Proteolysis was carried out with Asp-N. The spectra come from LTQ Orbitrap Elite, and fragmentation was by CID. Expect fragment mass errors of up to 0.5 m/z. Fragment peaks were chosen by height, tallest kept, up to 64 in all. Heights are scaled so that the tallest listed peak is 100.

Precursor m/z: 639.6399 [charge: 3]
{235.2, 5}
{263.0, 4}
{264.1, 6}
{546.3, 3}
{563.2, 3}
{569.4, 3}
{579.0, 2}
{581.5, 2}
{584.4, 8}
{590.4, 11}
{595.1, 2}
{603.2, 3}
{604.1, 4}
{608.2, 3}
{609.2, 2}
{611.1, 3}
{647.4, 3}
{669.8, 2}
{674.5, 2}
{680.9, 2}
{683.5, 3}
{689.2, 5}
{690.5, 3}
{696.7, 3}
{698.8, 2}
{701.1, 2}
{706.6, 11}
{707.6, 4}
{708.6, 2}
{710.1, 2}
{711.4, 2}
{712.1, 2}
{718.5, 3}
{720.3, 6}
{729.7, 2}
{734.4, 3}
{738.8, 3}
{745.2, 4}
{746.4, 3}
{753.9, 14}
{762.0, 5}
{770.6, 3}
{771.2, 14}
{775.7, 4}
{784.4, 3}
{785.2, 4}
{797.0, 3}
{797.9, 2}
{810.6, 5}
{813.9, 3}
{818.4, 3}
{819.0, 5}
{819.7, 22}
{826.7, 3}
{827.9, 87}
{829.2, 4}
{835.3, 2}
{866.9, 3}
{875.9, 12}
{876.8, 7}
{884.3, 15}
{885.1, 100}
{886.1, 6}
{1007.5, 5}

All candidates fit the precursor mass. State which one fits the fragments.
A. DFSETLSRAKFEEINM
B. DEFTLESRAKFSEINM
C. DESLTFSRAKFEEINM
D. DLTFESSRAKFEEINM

Candidate A. b and y ions matched: 11 for A, 4 for B, 7 for C and 6 for D.

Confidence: confident
Fragment ions:
m/z 819.7: y14-NH3^2+
m/z 884.3: b15^2+
m/z 771.2: b13^2+
m/z 875.9: b15-NH3^2+ or b15-H2O^2+
m/z 590.4: b15^3+
m/z 706.6: b12^2+
m/z 264.1: y2
m/z 1007.5: b9
m/z 263.0: b2
m/z 569.4: y9^2+
m/z 784.4: y13^2+